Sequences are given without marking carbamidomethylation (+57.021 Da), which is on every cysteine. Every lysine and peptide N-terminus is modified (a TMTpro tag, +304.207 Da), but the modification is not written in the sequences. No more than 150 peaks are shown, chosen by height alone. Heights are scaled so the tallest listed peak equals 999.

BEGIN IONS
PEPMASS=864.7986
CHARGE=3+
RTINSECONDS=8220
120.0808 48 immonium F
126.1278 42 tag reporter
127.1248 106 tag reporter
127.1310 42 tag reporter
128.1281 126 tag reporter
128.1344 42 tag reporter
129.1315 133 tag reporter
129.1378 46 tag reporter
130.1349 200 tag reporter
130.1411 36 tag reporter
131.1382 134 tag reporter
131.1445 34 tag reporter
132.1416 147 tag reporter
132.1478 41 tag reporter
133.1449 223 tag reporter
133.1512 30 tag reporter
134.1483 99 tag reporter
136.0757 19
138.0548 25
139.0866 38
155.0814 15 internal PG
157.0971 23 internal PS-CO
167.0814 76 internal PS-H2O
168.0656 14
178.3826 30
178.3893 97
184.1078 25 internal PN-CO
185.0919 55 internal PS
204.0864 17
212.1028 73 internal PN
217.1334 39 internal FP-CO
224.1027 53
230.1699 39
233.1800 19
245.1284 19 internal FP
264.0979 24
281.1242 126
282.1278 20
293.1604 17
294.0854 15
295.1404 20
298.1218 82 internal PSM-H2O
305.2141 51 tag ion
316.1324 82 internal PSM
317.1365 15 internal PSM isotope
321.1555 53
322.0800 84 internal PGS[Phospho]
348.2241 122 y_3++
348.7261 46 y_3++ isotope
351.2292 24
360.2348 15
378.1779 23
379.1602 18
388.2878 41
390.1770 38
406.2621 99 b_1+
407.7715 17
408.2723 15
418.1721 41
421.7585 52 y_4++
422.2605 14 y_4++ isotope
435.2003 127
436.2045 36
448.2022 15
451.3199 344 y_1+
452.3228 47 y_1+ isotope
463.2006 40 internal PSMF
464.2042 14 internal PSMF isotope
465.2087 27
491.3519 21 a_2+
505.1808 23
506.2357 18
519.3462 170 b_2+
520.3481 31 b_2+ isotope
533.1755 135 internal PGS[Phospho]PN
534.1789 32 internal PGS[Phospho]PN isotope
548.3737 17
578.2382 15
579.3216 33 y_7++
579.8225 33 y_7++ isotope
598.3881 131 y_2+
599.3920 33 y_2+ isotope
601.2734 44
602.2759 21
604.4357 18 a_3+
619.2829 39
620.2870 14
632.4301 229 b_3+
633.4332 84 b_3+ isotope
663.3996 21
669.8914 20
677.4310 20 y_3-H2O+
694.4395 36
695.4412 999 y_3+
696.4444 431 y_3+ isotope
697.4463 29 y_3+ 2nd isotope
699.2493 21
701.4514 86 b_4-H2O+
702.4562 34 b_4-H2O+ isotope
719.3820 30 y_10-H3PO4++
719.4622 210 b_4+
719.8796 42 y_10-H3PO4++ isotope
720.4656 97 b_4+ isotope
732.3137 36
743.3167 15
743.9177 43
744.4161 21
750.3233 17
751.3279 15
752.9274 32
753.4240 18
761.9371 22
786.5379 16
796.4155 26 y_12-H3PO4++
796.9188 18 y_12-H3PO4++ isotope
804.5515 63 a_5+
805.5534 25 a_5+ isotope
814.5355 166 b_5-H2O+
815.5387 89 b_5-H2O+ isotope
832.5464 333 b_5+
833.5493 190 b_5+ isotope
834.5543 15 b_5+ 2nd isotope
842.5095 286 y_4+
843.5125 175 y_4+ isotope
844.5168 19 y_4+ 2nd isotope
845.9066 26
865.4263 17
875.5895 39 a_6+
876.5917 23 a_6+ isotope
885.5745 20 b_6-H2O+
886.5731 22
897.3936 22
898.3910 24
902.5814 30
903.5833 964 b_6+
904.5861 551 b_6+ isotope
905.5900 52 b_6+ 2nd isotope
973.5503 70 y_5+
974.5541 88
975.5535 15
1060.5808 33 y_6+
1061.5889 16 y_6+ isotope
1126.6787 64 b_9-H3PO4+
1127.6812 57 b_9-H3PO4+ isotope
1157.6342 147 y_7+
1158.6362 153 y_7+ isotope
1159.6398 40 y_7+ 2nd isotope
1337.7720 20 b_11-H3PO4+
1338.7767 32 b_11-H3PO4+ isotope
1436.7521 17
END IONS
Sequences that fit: {"TLISLAPGS[Phospho]PNPSMFPFK": "99%"}
Modified residues: phosphorylation on S9 | Precursor error: +0.8 ppm | Species: Mus musculus | Precursor neutral mass: 2591.374 Da

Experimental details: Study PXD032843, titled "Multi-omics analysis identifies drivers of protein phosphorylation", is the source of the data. The sample was obtained from Mus musculus. Sample conditions: strain: Collaborative Cross strains (mixed in multiplex); material: kidney; treatment: fasted 6 hours; extract: Fe-NTA phosphopeptide enrichment; multiplexed samples: male and female mice of 58 Collaborative Cross strains plus pooled reference. Proteolysis: Lys-C. Fragmented using HCD.